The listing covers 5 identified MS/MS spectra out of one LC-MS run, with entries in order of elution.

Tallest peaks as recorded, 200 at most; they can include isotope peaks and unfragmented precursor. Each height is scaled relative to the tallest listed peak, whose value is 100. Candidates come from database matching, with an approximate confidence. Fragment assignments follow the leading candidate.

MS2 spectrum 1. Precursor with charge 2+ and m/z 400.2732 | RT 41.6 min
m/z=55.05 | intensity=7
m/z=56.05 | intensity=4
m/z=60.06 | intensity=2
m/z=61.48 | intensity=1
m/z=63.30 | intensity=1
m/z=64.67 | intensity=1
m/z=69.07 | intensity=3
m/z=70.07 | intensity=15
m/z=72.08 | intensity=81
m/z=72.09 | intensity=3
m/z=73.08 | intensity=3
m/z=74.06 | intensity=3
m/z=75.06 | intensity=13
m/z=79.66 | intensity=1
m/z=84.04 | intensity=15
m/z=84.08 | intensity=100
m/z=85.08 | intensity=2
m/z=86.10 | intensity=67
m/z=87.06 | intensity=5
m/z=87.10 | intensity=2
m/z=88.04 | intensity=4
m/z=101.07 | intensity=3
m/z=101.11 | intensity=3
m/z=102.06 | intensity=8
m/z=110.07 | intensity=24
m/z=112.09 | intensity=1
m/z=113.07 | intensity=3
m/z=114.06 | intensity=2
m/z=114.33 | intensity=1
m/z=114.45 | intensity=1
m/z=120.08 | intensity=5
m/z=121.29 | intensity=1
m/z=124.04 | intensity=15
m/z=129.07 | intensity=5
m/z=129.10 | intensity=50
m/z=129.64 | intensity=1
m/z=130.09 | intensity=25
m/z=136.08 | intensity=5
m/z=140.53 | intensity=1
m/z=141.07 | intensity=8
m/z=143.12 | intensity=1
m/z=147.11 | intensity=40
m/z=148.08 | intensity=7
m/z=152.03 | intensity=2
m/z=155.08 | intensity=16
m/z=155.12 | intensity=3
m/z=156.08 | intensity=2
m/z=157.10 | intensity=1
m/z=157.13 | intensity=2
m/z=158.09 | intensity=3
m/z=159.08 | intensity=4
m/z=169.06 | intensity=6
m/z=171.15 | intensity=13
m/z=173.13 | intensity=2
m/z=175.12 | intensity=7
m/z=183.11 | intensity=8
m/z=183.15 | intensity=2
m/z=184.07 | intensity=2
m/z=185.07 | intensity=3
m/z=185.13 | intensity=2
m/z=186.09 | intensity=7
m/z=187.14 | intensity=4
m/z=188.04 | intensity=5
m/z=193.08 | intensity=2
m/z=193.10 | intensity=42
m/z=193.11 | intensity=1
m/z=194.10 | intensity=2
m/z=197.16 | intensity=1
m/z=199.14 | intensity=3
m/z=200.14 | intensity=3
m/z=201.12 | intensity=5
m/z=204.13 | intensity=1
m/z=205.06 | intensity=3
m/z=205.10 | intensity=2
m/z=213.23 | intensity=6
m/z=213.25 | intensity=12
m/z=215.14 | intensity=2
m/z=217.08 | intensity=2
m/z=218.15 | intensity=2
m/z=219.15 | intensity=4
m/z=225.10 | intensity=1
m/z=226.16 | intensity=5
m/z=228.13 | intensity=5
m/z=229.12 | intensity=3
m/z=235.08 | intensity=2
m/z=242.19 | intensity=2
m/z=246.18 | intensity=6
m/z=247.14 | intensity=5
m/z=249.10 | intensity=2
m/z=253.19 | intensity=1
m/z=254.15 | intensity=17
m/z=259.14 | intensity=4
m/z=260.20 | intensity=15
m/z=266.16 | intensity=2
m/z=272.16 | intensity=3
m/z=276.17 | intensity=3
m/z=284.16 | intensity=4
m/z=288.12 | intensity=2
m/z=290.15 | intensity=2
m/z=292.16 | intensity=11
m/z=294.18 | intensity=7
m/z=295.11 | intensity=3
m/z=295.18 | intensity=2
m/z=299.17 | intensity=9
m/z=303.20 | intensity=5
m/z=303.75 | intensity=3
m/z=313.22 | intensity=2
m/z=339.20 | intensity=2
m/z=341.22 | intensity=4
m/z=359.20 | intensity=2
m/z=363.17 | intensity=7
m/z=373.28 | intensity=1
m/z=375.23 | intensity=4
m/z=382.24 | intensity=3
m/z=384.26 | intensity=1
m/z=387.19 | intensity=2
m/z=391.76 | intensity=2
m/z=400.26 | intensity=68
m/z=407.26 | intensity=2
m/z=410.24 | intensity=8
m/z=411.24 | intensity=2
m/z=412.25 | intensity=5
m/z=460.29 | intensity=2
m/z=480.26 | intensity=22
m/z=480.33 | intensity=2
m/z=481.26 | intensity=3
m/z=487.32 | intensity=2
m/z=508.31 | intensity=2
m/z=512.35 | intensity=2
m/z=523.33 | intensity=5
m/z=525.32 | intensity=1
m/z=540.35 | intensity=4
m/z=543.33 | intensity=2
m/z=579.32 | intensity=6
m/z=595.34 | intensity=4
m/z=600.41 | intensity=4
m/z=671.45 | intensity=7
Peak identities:
- 147.11: y1+
- 260.20: y2+
- 373.28: y3+
- 487.32: y4+
- 600.41: y5+
- 671.45: y6+
- 200.14: b2+
- 313.22: b3+
- 540.35: b5+
- 129.10: y1-H2O+
- 130.09: y1-NH3+
- 242.19: y2-H2O+
- 183.11: b2-NH3+
- 410.24: b4-NH3+
- 523.33: b5-NH3+
- 101.11: a1+
- 512.35: a5+
- 391.76: p-NH3++
- 299.17: AIN internal
- 341.22: INI internal
- 412.25: AINI internal
- 84.08: immonium K-NH3
- 86.10: immonium L/I
- 87.06: immonium N
- 85.08: immonium K-NH3 M+1
- 87.10: immonium L/I M+1
Peptide candidates: {"KAINILK": "confident, 99%"}
Intensity explained: 36%
Cleavages seen: 6 of 6

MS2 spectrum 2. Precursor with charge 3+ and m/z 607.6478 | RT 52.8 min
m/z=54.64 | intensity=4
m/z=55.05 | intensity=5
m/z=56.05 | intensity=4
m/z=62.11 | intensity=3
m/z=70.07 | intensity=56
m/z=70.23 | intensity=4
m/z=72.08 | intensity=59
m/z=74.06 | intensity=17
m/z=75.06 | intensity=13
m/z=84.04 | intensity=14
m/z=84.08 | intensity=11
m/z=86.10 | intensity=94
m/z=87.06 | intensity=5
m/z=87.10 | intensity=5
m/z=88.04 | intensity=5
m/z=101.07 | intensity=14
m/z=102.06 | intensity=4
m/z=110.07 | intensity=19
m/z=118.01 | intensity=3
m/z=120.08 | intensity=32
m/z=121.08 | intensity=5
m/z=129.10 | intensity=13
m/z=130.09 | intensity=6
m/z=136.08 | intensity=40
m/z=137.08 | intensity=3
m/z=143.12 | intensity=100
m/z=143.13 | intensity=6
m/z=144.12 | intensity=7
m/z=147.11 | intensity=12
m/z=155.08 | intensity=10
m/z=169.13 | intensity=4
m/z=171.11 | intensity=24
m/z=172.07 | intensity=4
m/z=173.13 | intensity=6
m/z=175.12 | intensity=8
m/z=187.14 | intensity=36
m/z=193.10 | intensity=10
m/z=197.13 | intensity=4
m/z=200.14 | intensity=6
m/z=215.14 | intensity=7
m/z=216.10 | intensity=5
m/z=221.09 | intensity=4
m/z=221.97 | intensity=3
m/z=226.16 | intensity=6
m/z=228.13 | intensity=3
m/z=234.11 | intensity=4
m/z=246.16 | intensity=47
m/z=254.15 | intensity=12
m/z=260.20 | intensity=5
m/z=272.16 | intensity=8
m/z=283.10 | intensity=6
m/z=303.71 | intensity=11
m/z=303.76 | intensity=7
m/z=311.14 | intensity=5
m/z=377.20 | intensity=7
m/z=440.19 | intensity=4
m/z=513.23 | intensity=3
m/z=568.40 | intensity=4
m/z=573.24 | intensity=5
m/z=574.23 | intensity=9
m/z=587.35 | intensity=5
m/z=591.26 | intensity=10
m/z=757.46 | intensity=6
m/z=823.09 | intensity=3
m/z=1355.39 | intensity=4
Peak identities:
- 147.11: y1+
- 74.06: y1++
- 260.20: y2+
- 587.35: y5+
- 757.46: y7+
- 591.26: b5+
- 129.10: y1-H2O+
- 130.09: y1-NH3+
- 573.24: b5-H2O+
- 574.23: b5-NH3+
- 101.07: a1+
- 254.15: PGV internal
- 70.07: immonium P
- 72.08: immonium V
- 84.04: immonium Q-NH3
- 84.08: immonium K-NH3
- 86.10: immonium L/I
- 87.06: immonium N
- 136.08: immonium Y
- 87.10: immonium L/I M+1
- 137.08: immonium Y M+1
Peptide candidates: {"QYGNQPGVGYGIQQALK": "probable, 90%"}
Intensity explained: 46%
Cleavages seen: 5 of 16

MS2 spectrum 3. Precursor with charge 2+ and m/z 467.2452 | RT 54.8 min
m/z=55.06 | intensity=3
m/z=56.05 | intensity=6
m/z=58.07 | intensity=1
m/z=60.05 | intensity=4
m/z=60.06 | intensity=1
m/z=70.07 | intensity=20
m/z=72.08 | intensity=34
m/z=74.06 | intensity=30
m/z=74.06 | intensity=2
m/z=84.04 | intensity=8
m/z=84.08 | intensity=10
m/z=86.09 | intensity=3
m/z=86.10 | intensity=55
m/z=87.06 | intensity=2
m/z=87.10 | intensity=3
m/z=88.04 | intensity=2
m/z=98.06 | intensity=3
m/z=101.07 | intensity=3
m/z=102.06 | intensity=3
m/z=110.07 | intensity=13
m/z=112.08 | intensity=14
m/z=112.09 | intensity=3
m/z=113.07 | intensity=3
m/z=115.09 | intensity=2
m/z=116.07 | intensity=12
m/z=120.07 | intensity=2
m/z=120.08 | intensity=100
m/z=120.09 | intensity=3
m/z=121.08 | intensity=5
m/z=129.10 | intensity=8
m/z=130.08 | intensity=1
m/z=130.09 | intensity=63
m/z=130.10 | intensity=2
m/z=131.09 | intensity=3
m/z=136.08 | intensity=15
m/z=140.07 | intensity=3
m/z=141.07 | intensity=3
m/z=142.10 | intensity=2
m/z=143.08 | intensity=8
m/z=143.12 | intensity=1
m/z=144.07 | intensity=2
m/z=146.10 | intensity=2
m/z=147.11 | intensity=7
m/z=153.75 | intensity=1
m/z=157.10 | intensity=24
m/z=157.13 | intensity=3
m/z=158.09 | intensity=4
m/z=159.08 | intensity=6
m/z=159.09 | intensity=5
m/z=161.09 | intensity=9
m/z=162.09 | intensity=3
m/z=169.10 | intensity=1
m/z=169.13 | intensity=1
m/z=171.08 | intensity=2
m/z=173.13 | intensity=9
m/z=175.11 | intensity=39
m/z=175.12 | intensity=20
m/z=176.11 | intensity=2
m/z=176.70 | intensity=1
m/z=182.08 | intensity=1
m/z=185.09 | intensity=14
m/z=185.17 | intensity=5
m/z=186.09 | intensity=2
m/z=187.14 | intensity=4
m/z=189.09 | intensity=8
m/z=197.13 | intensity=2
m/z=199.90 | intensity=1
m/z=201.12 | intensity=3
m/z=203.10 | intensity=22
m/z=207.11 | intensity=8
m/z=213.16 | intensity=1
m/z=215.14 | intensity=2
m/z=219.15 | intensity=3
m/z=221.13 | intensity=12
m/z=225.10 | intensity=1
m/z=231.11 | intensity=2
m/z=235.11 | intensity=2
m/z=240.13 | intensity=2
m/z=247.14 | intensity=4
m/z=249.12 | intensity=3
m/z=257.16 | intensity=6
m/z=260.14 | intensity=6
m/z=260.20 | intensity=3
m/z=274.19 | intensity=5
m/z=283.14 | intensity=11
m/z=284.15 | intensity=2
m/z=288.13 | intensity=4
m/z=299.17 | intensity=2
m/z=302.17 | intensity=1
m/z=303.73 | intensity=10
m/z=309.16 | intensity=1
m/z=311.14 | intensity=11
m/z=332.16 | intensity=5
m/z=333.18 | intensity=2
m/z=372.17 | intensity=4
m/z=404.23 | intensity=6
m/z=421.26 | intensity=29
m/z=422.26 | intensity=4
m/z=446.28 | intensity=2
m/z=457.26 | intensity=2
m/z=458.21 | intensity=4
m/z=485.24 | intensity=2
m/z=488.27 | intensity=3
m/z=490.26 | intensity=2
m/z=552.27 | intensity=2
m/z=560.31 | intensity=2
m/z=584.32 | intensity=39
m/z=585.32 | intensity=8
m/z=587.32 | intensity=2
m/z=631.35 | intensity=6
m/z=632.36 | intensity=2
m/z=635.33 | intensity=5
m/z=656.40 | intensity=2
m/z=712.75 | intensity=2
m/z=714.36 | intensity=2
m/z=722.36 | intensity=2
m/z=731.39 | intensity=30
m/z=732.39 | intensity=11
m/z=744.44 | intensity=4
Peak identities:
- 175.12: y1+
- 274.19: y2+
- 421.26: y3+
- 584.32: y4+
- 731.39: y5+
- 203.10: b2+
- 158.09: y1-NH3+
- 257.16: y2-NH3+
- 404.23: y3-NH3+
- 714.36: y5-NH3+
- 185.09: b2-H2O+
- 332.16: b3-H2O+
- 74.06: a1+
- 175.11: a2+
- 219.15: FV-CO internal
- 221.13: TF-CO internal
- 231.11: TF-H2O internal
- 247.14: FV internal
- 249.12: TF internal
- 283.14: FY-CO internal
- 311.14: FY internal
- 458.21: FYF internal
- 72.08: immonium V
- 112.09: immonium R-NH3
- 120.08: immonium F
- 136.08: immonium Y
- 121.08: immonium F M+1
- 176.11: a2+ M+1
- 284.15: FY-CO internal M+1
- 422.26: y3+ M+1
- 585.32: y4+ M+1
- 732.39: y5+ M+1
Peptide candidates: {"TTFYFVR": "probable, 95%"}
Intensity explained: 51%
Cleavages seen: 5 of 6

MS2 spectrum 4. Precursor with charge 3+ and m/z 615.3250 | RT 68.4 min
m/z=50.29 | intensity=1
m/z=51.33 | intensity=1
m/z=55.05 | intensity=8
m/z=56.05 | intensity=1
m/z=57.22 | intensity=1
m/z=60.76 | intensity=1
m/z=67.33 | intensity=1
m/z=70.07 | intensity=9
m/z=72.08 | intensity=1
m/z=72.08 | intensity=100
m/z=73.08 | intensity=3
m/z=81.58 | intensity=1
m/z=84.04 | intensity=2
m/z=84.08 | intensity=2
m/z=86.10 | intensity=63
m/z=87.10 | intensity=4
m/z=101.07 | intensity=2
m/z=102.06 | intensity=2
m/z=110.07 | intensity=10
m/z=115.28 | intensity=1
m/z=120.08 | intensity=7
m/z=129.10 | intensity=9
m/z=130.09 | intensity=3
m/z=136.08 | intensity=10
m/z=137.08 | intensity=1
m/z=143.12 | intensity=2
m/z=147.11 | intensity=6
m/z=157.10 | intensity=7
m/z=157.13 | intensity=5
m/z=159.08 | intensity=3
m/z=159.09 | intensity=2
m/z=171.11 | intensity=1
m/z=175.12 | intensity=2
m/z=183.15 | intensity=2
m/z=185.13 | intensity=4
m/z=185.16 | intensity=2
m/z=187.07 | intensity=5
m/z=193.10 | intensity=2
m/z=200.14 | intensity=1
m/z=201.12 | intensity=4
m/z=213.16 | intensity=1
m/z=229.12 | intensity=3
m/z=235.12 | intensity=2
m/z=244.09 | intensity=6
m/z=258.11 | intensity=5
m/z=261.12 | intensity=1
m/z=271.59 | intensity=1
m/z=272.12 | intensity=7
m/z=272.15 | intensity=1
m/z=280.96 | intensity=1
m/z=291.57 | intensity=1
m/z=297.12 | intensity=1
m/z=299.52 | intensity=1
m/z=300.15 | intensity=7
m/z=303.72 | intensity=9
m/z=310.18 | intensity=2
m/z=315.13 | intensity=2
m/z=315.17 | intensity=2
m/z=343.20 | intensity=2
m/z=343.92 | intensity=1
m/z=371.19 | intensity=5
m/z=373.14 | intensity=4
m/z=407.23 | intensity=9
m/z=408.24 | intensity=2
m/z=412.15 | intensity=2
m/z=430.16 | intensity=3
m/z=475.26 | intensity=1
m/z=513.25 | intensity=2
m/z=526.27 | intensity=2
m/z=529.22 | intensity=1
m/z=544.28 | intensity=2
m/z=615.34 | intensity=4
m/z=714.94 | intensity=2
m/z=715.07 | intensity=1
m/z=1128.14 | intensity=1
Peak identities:
- 147.11: y1+
- 310.18: y2+
- 407.23: y3+
- 544.28: y4+
- 157.10: b2+
- 272.12: b3+
- 529.22: b6+
- 130.09: y1-NH3+
- 129.10: a2+
- 157.13: IA-CO internal
- 159.08: DA-CO internal
- 185.13: IA internal
- 185.16: LV-CO internal
- 187.07: DA internal
- 201.12: DI-CO internal
- 213.16: LV internal
- 229.12: DI internal
- 235.12: HP internal
- 244.09: GDA internal
- 258.11: DAA internal
- 261.12: PY internal
- 300.15: ADI internal
- 315.13: GDAA internal
- 371.19: AADI internal
- 373.14: DAAD internal
- 475.26: LVDF internal
- 513.25: DFIH internal
- 70.07: immonium P
- 72.08: immonium V
- 84.08: immonium K-NH3
- 86.10: immonium L/I
- 110.07: immonium H
- 120.08: immonium F
- 136.08: immonium Y
- 73.08: immonium V M+1
- 87.10: immonium L/I M+1
- 137.08: immonium Y M+1
- 408.24: y3+ M+1
Peptide candidates: {"VGDAADIALVDFIHPYK": "probable, 90%"}
Intensity explained: 81%
Cleavages seen: 7 of 16

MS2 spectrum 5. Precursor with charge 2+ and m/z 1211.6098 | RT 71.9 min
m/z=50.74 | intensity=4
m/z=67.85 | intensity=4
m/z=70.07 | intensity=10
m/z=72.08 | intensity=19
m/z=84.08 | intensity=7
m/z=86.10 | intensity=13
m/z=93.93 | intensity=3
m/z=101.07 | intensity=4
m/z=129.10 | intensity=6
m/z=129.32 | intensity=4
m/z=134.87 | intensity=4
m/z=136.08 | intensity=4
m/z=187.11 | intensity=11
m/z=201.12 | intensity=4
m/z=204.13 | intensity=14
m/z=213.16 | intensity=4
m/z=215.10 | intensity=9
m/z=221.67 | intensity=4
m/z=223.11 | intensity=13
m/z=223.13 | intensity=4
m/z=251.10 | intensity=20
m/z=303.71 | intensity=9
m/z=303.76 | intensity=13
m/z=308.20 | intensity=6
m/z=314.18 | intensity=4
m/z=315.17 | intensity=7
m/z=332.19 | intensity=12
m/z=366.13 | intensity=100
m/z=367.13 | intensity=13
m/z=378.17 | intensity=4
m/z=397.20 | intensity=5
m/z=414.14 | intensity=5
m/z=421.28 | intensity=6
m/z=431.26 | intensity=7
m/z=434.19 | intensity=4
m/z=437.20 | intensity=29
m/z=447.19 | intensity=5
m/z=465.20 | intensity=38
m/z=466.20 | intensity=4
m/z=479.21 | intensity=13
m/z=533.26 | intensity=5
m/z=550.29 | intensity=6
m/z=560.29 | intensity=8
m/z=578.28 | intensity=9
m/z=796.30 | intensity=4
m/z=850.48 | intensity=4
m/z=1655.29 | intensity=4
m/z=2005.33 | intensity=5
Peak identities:
- 204.13: y2+
- 332.19: y3+
- 431.26: y4+
- 560.29: y5+
- 251.10: b2+
- 366.13: b3+
- 465.20: b4+
- 578.28: b5+
- 129.10: y1-H2O+
- 187.11: y2-NH3+
- 314.18: y3-H2O+
- 315.17: y3-NH3+
- 447.19: b4-H2O+
- 223.11: a2+
- 437.20: a4+
- 201.12: TV internal
- 213.16: VL internal
- 215.10: DV internal
- 308.20: LPP internal
- 378.17: YDV internal
- 421.28: LPPL internal
- 70.07: immonium P
- 72.08: immonium V
- 84.08: immonium K-NH3
- 86.10: immonium L/I
- 101.07: immonium Q
- 136.08: immonium Y
- 367.13: b3+ M+1
- 466.20: b4+ M+1
Peptide candidates: {"SYDVLPPLLENYEETVEVQGK": "probable, 90%"}
Intensity explained: 79%
Cleavages seen: 8 of 20

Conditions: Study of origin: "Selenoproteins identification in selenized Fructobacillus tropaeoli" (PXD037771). Organism: Fructobacillus tropaeoli. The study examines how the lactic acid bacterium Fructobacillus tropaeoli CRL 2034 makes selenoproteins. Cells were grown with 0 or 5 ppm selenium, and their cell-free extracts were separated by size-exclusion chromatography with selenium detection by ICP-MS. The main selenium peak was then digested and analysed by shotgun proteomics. Proteolysis was carried out with trypsin. Instrument and fragmentation method: Q Exactive HF, HCD.